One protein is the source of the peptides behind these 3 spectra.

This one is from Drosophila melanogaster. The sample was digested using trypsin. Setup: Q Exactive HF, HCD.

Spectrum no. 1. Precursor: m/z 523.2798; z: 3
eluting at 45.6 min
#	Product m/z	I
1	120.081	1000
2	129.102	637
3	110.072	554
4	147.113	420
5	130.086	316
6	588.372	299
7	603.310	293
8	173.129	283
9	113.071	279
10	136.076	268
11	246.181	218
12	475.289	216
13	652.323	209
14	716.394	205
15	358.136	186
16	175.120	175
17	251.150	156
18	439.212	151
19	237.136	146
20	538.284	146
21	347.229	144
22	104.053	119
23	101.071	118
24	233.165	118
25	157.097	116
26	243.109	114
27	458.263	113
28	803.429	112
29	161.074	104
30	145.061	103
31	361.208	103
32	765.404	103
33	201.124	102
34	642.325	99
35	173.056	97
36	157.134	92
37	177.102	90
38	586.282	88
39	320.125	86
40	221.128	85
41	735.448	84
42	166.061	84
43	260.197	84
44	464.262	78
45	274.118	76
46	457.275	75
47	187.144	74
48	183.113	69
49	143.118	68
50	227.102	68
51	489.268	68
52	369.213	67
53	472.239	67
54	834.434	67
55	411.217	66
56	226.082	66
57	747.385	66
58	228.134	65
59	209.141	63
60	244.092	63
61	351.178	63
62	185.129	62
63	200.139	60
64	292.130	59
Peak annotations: 147.113 y1 +K, 246.181 y2 +V, 361.208 y3 +D, 489.268 y4 +Q, 603.310 y5 +N, 716.394 y6 +L, 803.429 y7 +S, 439.212 b4, 538.284 b5 +V, 652.323 b6 +N, 765.404 b7 +L, 129.102 y1-H2O, 130.086 y1-NH3, 472.239 y4-NH3, 586.282 y5-NH3, 834.434 b8-H2O, 161.074 a2, 411.217 a4, 351.178 internal HVN, 358.136 internal NQD, 464.262 internal IHVN, 101.071 imm(Q), 104.053 imm(M), 110.072 imm(H)
Call: GMIHVNLSLNQDVK
Posterior probability: 99%

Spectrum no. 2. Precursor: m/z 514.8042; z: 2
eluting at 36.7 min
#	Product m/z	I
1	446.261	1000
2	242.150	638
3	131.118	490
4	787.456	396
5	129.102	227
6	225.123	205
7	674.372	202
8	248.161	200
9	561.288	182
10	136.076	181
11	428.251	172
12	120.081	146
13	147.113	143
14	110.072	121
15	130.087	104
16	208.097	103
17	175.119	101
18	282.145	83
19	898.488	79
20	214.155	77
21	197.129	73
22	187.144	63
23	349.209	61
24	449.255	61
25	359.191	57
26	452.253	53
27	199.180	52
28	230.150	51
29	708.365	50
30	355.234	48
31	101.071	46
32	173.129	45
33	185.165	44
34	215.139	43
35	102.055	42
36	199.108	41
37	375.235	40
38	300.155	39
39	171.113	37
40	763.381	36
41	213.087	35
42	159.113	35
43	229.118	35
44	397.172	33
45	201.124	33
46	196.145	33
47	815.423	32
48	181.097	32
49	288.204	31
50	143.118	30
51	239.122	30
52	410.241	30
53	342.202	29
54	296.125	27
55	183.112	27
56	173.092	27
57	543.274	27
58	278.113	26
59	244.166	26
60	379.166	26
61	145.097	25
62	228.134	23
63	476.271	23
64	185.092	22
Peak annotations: 147.113 y1 +K, 248.161 y2 +T, 349.209 y3 +T, 446.261 y4 +P, 561.288 y5 +D, 674.372 y6 +I, 787.456 y7 +I, 242.150 b2 +LQ, 355.234 b3 +I, 129.102 y1-H2O, 130.087 y1-NH3, 230.150 y2-H2O, 428.251 y4-H2O, 543.274 y5-H2O, 898.488 y8-NH3, 449.255 y8-H2O^2, 225.123 b2-NH3, 214.155 a2, 171.113 internal PT-CO, 181.097 internal PT-H2O, 185.092 internal DP-CO, 199.108 internal PT, 201.124 internal ID-CO, 213.087 internal DP, 229.118 internal ID, 282.145 internal PTT-H2O, 300.155 internal PTT, 342.202 internal IID, 101.071 imm(Q)
Call: LQIIDPTTK
Posterior probability: 99%

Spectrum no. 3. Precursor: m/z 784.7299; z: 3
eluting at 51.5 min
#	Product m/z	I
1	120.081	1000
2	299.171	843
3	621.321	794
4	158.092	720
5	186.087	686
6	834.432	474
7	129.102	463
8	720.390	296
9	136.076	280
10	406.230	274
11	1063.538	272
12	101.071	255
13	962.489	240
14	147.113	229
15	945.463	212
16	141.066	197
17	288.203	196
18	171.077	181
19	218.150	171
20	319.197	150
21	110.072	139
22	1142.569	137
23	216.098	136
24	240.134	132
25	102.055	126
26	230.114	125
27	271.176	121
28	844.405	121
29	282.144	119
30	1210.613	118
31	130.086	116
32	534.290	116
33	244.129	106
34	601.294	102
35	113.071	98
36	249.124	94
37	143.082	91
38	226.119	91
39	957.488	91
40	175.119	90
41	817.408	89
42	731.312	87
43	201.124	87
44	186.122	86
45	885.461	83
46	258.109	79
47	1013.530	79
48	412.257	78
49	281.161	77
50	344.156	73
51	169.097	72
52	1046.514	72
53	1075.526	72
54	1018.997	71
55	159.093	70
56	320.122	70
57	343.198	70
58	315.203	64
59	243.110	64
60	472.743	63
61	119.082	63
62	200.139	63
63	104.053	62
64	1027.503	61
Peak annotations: 147.113 y1 +K, 218.150 y2 +A, 319.197 y3 +T, 406.230 y4 +S, 534.290 y5 +Q, 621.321 y6 +S, 720.390 y7 +V, 834.432 y8 +N, 962.489 y9 +Q, 1063.538 y10 +T, 1210.613 y11 +F, 1027.503 y18^2, 186.087 b2 +NA, 299.171 b3 +L, 412.257 b4 +L, 885.461 b8, 1013.530 b9 +Q, 1142.569 b10 +E, 129.102 y1-H2O, 130.086 y1-NH3, 200.139 y2-H2O, 201.124 y2-NH3, 817.408 y8-NH3, 945.463 y9-NH3, 472.743 y9-H2O^2, 1046.514 y10-NH3, 1018.997 y18-NH3^2, 1075.526 y19-NH3^2, 281.161 b3-H2O, 282.144 b3-NH3, 158.092 a2, 271.176 a3, 216.098 internal SQ, 230.114 internal TQ, 243.110 internal QN, 244.129 internal DK, 249.124 internal FT, 258.109 internal EQ, 344.156 internal TQN, 101.071 imm(Q), 102.055 imm(E), 120.081 imm(F)
Call: NALLDKTEQEFTQNVSQSTAK
Posterior probability: 99%

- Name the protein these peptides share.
  Eukaryotic translation initiation factor 4G1, isoform B (eIF4G1, A8DZ29).